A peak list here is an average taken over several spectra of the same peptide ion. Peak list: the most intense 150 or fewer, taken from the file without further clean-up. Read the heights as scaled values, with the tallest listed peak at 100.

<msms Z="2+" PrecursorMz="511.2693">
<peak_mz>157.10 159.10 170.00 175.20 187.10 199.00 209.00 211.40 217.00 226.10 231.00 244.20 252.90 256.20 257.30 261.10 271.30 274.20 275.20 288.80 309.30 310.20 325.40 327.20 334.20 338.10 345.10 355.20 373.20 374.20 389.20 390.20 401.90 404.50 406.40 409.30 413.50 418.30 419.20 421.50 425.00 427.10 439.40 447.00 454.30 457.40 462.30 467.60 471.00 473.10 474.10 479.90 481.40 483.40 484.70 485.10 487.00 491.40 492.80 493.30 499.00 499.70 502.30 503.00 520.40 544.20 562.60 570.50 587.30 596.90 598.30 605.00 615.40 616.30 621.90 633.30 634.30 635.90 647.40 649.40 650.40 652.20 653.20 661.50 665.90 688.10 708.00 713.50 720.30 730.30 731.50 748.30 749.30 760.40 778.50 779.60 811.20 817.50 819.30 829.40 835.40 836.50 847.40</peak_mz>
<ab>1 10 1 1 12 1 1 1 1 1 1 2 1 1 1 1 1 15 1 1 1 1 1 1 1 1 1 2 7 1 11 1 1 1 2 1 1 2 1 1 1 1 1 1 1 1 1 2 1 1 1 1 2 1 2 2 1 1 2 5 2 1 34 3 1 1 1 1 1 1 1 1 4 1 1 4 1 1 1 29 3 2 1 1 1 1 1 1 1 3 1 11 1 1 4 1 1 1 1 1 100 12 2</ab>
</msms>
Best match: SVGEFLDVR
Estimated probability: 99%
Modified residues: none
Monoisotopic mass: 1020.5240 Da
Share of listed intensity explained: 69%
From protein: PRA1-like protein (SPCC306.02c, Q9UUN5)
Organism: Schizosaccharomyces pombe
Residues whose order the peaks leave open: S1-V2, F5-L6
Peaks accounted for: 159.10 a2+, 187.10 b2+, 274.20 y2+, 355.20 b4-H2O+, 373.20 b4+, 374.20 b4+ isotope, 389.20 y3+, 390.20 y3+ isotope, 615.40 b6-H2O+, 616.30 b6-H2O+ isotope, 633.30 b6+, 634.30 b6+ isotope, 649.40 y5+, 650.40 y5+ isotope, 730.30 b7-H2O+, 748.30 b7+, 749.30 b7+ isotope, 778.50 y6+, 779.60 y6+ isotope, 835.40 y7+, 836.50 y7+ isotope, 847.40 b8+

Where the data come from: Origin (species): Schizosaccharomyces pombe. Peptides were fragmented with CID. Fragments were measured at unit resolution, so match them within 0.5 m/z.